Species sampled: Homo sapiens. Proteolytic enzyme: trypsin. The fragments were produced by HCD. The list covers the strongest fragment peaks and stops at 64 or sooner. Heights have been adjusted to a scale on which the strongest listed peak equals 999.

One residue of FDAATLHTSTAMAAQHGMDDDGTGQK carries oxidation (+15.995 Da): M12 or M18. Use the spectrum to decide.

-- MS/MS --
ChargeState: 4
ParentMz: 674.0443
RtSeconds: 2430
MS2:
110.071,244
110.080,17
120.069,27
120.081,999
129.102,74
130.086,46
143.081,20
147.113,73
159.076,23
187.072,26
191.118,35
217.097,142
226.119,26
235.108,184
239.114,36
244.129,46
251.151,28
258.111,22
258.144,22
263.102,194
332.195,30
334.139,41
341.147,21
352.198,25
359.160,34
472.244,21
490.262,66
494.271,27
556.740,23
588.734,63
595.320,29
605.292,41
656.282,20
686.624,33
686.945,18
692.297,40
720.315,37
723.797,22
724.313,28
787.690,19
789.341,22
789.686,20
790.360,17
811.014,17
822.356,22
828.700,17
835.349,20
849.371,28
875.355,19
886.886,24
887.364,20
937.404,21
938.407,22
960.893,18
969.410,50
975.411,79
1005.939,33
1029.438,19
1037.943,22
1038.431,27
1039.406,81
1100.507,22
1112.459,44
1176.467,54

Compatible with y11++ at 588.734, y10 at 1039.406 and y11 at 1176.467: M18. Not compatible: M12. M18 bears the modification, and the peptide is FDAATLHTSTAMAAQHGM(+15.99)DDDGTGQK.

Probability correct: 99%
Peak labels: 120.08 is imm F, 110.07 is imm H, 263.10 is b2, 235.11 is a2, 1039.41 is y10, 975.41 is y10-CH4SO, 129.10 is y1-H2O, 147.11 is y1, 490.26 is y5, 588.73 is y11++, 1176.47 is y11, 969.41 is y19++, 244.13 is int AAT, 130.09 is y1-NH3, 1112.46 is y11-CH4SO, 334.14 is b3, 605.29 is y6, 692.30 is y20+++, 720.32 is y7, 239.11 is int HT, 359.16 is int DAAT, 1005.94 is y20-CH4SO++, 332.20 is y3, 849.37 is y25+++, 251.15 is int LH, 187.07 is int DA, 226.12 is int AAT-H2O, 352.20 is int TLH, 159.08 is int GT, 1037.94 is y20++, 258.11 is int DAA, 723.80 is y14++, 258.14 is y2-NH3, 937.40 is y19-CH4SO++, 472.24 is y5-H2O, 143.08 is int AA, 835.35 is y8, 875.36 is y17++, 1029.44 is y20-NH3++, 960.89 is y19-NH3++, 811.01 is y24+++